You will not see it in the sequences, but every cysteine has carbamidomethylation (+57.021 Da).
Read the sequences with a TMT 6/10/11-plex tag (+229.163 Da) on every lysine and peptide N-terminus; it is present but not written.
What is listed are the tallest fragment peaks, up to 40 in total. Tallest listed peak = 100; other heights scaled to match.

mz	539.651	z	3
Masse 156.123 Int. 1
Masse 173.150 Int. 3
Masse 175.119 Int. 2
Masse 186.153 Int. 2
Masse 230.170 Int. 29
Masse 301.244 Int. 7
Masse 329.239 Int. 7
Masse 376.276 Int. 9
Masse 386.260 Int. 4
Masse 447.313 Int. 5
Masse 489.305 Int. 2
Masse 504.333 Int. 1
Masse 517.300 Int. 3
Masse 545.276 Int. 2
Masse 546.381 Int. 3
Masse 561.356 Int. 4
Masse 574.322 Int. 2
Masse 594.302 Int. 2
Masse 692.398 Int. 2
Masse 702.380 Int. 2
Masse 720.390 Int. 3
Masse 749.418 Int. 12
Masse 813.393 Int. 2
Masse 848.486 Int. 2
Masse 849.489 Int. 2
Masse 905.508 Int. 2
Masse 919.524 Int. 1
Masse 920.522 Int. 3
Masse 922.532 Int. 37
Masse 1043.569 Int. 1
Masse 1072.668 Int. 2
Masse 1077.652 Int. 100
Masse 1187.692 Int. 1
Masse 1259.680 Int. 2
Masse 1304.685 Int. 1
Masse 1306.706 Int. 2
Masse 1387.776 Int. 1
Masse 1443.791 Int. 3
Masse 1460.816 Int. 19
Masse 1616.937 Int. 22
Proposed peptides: {"AEDREQLVAK": "90%"}
Chemical formula: C64[13C]8H123N17[15N]2O22; Intensity explained: 24%; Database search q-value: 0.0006; Protein match: Dehydrogenase/reductase SDR family member 2, mitochondrial (DHRS2, Q13268); Protein positions: 97-106; Species: Homo sapiens
Interpreted peaks:
230.170  tag ion
376.276  y1
447.313  y2
545.276  b3
546.381  y3
813.393  b5-NH3
1072.668  y7
1187.692  y8
1616.937  parent

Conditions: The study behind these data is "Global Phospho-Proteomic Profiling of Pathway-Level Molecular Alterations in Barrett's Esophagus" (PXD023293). The sample comes from Homo sapiens. Sample details: material: esophageal biopsy; multiplexed: Barrett's esophagus, paired adjacent normal and non-Barrett's control biopsies. Peptides were produced with trypsin as the protease. Data acquired on Q Exactive HF-X. These are deconvoluted peaks, so an ion of higher charge, the precursor included, can appear at its 1+ m/z.